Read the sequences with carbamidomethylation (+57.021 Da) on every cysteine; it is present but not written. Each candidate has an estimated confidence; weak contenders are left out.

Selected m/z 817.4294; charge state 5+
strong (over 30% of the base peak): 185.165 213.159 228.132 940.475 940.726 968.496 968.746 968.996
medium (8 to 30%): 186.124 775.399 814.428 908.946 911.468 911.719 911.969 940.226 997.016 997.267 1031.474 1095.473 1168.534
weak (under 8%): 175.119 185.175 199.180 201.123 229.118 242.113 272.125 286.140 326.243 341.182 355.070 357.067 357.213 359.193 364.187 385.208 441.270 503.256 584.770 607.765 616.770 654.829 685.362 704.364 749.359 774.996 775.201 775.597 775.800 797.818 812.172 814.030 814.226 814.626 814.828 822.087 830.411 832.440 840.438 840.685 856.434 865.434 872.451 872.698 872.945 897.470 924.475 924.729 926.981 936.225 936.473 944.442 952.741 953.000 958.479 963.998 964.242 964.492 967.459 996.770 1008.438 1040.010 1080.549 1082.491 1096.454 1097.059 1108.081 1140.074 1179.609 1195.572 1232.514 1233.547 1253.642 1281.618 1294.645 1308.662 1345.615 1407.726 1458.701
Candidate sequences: {"VLLDGVQNPRAEDLVGKSLYVSATVILHSGSDM[+15.9949]VQAER": 0.90}
Monoisotopic mass: 4082.1106 Da | Bonds covered: 18 of 37 | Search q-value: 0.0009 | Order not fixed by the main ion series: V1-L2, G5-D13, L14-V15, G16-K17, S18-L19, A23-V25, G30-D32, M33-V34, Q35-E37
Explained peaks:
* 175.12 = y1+ +R
* 503.26 = y4+ +QAE
* 749.36 = y6+ +M[+15.9949]V
* 1008.44 = y9+ +GSD
* 1095.47 = y10+ +S
* 616.77 = y11++ +H
* 1345.62 = y12+ +L
* 1458.70 = y13+ +I
* 865.43 = y16++ +ATV
* 908.95 = y17++ +S
* 958.48 = y18++ +V
* 1040.01 = y19++ +Y
* 1140.07 = y21++ +SL
* 822.09 = y23+++ +GK
* 775.00 = y36^5
* 213.16 = b2+ +VL
* 326.24 = b3+ +L
* 441.27 = b4+ +D
* 1407.73 = b13+
* 704.36 = b13++
* 685.36 = y6-CH4SO+
* 944.44 = y9-CH4SO+
* 1031.47 = y10-CH4SO+
* 1168.53 = y11-CH4SO+
* 584.77 = y11-CH4SO++
* 607.77 = y11-H2O++
* 1281.62 = y12-CH4SO+
* 185.17 = a2+
* 814.03 = prec-NH3^5
* 272.13 = int. DGV
* 286.14 = int. LDG
* 359.19 = int. VSAT
* 364.19 = int. SLY
* 385.21 = int. LDGV
* 775.20 = y36^5 isotope
* 775.40 = y36^5 2nd isotope
* 775.60 = y36^5 3rd isotope
* 814.23 = prec-NH3^5 isotope
* 814.43 = prec-NH3^5 2nd isotope
* 814.63 = prec-NH3^5 3rd isotope

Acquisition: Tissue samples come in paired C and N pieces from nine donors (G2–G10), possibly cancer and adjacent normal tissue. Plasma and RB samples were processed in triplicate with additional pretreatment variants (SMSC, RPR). The sample: material: serum. The protease here was trypsin. Fragmented using HCD.